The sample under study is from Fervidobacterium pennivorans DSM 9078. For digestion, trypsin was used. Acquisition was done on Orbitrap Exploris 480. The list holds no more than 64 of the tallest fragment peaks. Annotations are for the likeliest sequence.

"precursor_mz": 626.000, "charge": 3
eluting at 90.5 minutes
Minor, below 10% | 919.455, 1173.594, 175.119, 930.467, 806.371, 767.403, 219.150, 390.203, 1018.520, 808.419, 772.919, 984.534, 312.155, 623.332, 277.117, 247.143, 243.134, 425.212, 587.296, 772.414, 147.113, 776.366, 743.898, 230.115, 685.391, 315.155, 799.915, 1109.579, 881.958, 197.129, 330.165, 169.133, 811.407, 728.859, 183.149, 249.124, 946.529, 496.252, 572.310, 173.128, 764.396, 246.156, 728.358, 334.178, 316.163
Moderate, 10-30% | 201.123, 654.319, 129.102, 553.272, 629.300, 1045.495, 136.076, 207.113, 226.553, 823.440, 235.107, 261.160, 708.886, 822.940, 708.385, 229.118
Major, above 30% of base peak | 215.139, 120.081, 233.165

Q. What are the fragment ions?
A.
y1	175.119
y3	425.212
y4	496.252
y5	553.272
y6	654.319
y7	767.403
y8	930.467
y9	1045.495
y10	1173.594
y10^2+	587.296
y13^2+	743.898
y14^2+	808.419
y15^2+	881.958
b2	261.160
b3	390.203
b8	946.529
b9	1109.579
b5-H2O	572.310
b6-H2O	685.391
a2	233.165
internal TGA	230.115
internal ELS-H2O	312.155
internal ELS	330.165
imm(F)	120.081
imm(Y)	136.076

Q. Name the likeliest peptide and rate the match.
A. LFELSIKDYLTGAYSR - firm, 99%
Another precursor seems to contribute: SFVISDFYFK, 2+, precursor 626.82. Ions: y1 147.113, b2 235.107, b3 334.178, y6 806.371, y7 919.455, y8 1018.520